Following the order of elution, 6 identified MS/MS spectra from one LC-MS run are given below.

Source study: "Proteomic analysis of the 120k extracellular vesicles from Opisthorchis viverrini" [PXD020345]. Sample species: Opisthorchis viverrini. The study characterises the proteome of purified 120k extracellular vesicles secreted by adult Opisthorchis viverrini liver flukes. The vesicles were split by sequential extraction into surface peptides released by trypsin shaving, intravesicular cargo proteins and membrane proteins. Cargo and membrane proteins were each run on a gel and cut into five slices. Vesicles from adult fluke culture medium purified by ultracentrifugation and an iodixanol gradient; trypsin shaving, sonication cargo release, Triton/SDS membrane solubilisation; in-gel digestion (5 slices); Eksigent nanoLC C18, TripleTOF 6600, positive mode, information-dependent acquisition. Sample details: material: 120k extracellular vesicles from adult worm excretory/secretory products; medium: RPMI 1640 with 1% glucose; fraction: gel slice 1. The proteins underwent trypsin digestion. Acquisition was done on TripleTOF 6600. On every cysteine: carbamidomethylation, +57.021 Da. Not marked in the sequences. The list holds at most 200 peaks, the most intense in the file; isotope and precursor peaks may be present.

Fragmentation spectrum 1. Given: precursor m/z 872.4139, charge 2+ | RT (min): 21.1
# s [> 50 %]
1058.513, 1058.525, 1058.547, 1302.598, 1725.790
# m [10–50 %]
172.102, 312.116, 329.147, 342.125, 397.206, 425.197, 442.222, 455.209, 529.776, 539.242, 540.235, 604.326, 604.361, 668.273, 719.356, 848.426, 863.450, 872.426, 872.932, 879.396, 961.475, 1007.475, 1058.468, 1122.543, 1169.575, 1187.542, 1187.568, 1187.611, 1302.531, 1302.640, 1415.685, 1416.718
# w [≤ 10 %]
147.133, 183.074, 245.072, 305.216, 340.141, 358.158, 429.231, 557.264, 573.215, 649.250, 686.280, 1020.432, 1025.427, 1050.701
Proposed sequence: QAEIDEPLEDPTTGTK [90%]
Calculated monoisotopic mass: 1742.8210 Da; Backbone bonds with an ion: 7 of 15
Identified fragments:
ion	m/z
y6	604.326
y7	719.356
y9	961.475
y10	1058.547
y10(2+)	529.776
y11	1187.568
y12	1302.598
y13	1415.685
b3	329.147
b4	442.222
b5	557.264
y11-H2O	1169.575
b2-NH3	183.074
b3-NH3	312.116
b4-NH3	425.197
b5-H2O	539.242
b5-NH3	540.235
b6-H2O	668.273
b8-NH3	879.396
b9-H2O	1007.475
int. EID	358.158
int. IDEP	455.209

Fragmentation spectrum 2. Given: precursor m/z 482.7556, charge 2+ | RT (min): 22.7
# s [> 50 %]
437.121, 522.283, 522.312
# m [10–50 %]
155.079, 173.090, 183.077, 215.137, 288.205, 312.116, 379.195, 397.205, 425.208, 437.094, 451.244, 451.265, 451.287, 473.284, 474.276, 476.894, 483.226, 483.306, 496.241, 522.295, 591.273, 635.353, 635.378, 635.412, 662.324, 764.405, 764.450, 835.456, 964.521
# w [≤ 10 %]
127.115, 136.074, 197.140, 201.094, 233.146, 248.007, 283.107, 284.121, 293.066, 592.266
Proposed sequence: EAELAYLR [99%]
Calculated monoisotopic mass: 963.5025 Da; Backbone bonds with an ion: 4 of 7; From protein: Uncharacterized protein (T265_16176, A0A074YTZ2)
Identified fragments:
ion	m/z
y3	451.265
y4	522.295
y5	635.378
y7	835.456
b2-H2O	183.077
b3-H2O	312.116
b5-H2O	496.241
a2	173.090
Imm-Y	136.074

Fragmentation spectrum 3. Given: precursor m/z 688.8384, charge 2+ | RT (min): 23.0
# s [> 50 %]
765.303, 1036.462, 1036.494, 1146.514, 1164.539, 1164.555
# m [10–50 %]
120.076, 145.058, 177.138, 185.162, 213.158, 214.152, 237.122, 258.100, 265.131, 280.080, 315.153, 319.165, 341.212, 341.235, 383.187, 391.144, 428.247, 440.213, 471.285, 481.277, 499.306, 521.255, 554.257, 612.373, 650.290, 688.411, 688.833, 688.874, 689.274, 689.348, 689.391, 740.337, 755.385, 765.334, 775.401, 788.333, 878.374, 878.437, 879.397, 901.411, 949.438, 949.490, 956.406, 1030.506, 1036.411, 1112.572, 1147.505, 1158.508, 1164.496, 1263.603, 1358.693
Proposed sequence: IVQSALDEAMGSR [99%]
Calculated monoisotopic mass: 1375.6766 Da; Backbone bonds with an ion: 8 of 12; From protein: ABC transporter, ATP-binding protein (T265_13344, A0A075A1W2)
Identified fragments:
ion	m/z
y3	319.165
y5	521.255
y6	650.290
y7	765.334
y9	949.438
y10	1036.462
y11	1164.539
y12	1263.603
b2	213.158
b3	341.212
b4	428.247
b6	612.373
y11-H2O	1146.514
b5-H2O	481.277
a2	185.162

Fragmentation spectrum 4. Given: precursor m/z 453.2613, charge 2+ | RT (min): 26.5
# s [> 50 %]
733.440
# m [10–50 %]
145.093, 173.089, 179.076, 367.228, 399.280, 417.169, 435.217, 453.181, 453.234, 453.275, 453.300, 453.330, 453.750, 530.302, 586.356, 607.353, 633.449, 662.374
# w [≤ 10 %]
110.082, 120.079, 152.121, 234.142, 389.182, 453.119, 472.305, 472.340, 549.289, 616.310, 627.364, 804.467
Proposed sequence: TAFNLLAR [85%]; anything else [15%]
Calculated monoisotopic mass: 904.5131 Da; Backbone bonds with an ion: 3 of 7; From protein: Choline transporter-like protein (T265_06459, A0A075ADT6)
Identified fragments:
ion	m/z
y5	586.356
y6	733.440
y6(2+)	367.228
y7	804.467
b2	173.089
b4-NH3	417.169
a2	145.093
Imm-F	120.079

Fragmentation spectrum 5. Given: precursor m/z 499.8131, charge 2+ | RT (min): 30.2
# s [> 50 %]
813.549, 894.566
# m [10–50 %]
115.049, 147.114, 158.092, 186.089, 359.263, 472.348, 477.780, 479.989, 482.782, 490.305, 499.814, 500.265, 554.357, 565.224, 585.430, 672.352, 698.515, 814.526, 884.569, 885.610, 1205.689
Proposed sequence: NADLILVLK [99%]
Calculated monoisotopic mass: 997.6172 Da; Backbone bonds with an ion: 7 of 8
Identified fragments:
ion	m/z
y1	147.114
y3	359.263
y4	472.348
y5	585.430
y6	698.515
y7	813.549
y8	884.569
b2	186.089
a2	158.092
p(2+)	499.814

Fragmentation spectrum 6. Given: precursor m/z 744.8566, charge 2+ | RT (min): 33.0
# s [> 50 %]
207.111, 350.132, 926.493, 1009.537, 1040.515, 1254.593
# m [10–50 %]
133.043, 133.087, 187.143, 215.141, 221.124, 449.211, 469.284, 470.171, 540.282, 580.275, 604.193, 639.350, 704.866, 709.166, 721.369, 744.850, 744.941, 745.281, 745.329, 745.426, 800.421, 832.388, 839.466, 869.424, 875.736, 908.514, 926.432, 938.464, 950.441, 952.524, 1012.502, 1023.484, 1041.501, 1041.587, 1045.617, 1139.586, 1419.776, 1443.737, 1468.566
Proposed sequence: SFDVNSEAVAFFR [90%]
Calculated monoisotopic mass: 1487.7045 Da; Backbone bonds with an ion: 5 of 12
Identified fragments:
ion	m/z
y4	540.282
y5	639.350
y9	1040.515
y10	1139.586
y11	1254.593
b3	350.132
b4	449.211
y9-NH3	1023.484
a2	207.111